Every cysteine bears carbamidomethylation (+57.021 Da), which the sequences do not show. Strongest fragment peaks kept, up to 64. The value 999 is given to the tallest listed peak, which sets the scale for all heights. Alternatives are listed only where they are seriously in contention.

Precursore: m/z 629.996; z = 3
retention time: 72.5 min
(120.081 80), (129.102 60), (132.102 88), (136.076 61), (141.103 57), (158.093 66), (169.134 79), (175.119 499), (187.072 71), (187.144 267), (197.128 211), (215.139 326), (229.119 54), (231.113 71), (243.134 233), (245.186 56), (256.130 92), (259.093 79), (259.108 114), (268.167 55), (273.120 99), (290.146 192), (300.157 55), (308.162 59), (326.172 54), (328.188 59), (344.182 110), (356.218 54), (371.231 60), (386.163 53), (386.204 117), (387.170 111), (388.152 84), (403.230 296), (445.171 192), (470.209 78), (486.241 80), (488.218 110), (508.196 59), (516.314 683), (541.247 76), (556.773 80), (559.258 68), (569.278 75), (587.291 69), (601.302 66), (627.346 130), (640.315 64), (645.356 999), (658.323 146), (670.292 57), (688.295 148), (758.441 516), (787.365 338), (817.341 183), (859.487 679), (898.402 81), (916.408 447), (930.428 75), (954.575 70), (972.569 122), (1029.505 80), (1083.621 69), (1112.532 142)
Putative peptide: VPASMTAEELTLEILDR
Posterior probability: 98%
PTMs: none
Theoretical neutral mass: 1886.9659 Da
Intensity explained: 77%
Bonds covered: 14 of 16
Protein: Arf-GAP with Rho-GAP domain, ANK repeat and PH domain-containing protein 1 (ARAP1, Q96P48)
Location: 1193-1209
Species: Homo sapiens
Measured neutral mass: 1886.966 Da
Fragment ions: 158.09 y1-NH3; 169.13 a2; 175.12 y1; 187.14 internal LT-CO; 197.13 b2; 215.14 internal LT; 229.12 internal LD; 243.13 internal EL; 256.13 internal PAS; 259.09 internal EE; 268.17 b3; 273.12 y2-NH3; 290.15 y2; 326.17 internal ELT-H2O; 344.18 internal ELT; 356.22 internal LEI; 386.20 y3-NH3; 387.17 internal PASM; 403.23 y3; 486.24 b5; 488.22 internal PASMT; 516.31 y4; 559.26 internal PASMTA; 569.28 b6-H2O; 587.29 b6; 627.35 y5-H2O; 640.32 b7-H2O; 645.36 y5; 658.32 b7; 758.44 y6; 787.37 b8; 859.49 y7; 898.40 b9-H2O; 916.41 b9; 972.57 y8; 1112.53 b11-H2O

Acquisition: The sample was obtained from Homo sapiens. The sample: clinical group: histologically normal; time: adult; material: monocytes; extract: basic reversed-phase peptide fractionation; method: basic reversed-phase fractionation, LTQ Orbitrap Elite; fraction: 12. Digestion enzyme: trypsin. The fragmentation method was HCD.